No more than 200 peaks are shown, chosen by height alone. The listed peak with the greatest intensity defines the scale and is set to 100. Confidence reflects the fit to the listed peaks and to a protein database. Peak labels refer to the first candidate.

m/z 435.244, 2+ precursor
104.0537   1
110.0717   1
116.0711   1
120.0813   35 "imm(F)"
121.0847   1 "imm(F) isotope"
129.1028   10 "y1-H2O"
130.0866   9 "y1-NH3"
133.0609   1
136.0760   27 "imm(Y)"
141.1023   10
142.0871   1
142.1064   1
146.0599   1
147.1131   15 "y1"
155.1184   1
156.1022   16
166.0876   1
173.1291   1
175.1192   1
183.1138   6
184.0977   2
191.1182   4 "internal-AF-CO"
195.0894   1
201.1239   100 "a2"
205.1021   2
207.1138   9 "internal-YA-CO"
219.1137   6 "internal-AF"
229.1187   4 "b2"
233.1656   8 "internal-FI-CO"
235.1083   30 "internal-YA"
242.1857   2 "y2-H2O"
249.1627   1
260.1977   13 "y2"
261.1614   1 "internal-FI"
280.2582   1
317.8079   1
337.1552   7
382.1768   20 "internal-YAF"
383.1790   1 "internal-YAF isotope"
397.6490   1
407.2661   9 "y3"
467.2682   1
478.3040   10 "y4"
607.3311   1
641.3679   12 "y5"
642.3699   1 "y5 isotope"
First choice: DIYAFIK (confident)
Modifications: none; Elemental formula: C43H64N8O11; Matched intensity: 85%; Bonds covered: 5 of 6; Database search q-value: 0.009

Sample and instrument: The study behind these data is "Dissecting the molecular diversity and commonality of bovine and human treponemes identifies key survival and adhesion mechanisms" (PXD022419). Conditions of this sample: material: cell pellet. Protein cleavage by trypsin. Which instrument? Q Exactive.